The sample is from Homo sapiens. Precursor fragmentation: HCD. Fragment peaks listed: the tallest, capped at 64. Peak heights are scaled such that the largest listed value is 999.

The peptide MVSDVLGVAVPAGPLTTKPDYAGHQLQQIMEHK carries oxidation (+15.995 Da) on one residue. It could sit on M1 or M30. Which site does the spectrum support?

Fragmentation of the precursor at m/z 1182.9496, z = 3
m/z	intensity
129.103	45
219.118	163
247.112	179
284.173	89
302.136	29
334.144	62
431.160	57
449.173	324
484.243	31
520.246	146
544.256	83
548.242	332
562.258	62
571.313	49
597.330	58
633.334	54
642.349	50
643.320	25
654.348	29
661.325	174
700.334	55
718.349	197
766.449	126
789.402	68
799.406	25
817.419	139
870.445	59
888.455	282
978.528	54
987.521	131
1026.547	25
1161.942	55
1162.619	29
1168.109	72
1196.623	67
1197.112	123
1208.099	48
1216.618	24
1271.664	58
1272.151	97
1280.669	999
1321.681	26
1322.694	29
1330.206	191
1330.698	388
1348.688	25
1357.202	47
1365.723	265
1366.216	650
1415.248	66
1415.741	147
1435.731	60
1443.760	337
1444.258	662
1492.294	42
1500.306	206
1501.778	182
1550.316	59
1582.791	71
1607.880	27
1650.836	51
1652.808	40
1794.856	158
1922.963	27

M1 is the site: M[Oxidation]VSDVLGVAVPAGPLTTKPDYAGHQLQQIMEHK. Compatible with b5 at 548.242, y23²⁺ at 1280.669 and y27²⁺ at 1443.760: M1. Not compatible: M30.

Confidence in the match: high
Peak assignments: 129.103 y1-H2O; 219.118 a2; 247.112 b2; 284.173 y2; 302.136 internal VSD; 334.144 b3; 431.160 b4-H2O; 449.173 b4; 484.243 b5-CH4SO; 520.246 a5; 544.256 y4; 548.242 b5; 597.330 b6-CH4SO; 633.334 a6; 643.320 b6-H2O; 654.348 b7-CH4SO; 661.325 b6; 700.334 b7-H2O; 718.349 b7; 799.406 b8-H2O; 817.419 b8; 870.445 b9-H2O; 888.455 b9; 987.521 b10; 1026.547 y8; 1168.109 y20²⁺; 1196.623 y21²⁺; 1197.112 b24²⁺; 1271.664 y23-H2O²⁺; 1272.151 y23-NH3²⁺; 1280.669 y23²⁺; 1321.681 y24-NH3²⁺; 1330.206 y24²⁺; 1330.698 y11-H2O; 1348.688 y11; 1357.202 y25-NH3²⁺; 1365.723 y25²⁺; 1366.216 y25²⁺ iso1; 1415.248 y26²⁺; 1415.741 y26²⁺ iso1; 1443.760 y27²⁺; 1444.258 y27²⁺ iso1; 1500.306 y28²⁺; 1582.791 y13; 1794.856 y15; 1922.963 y16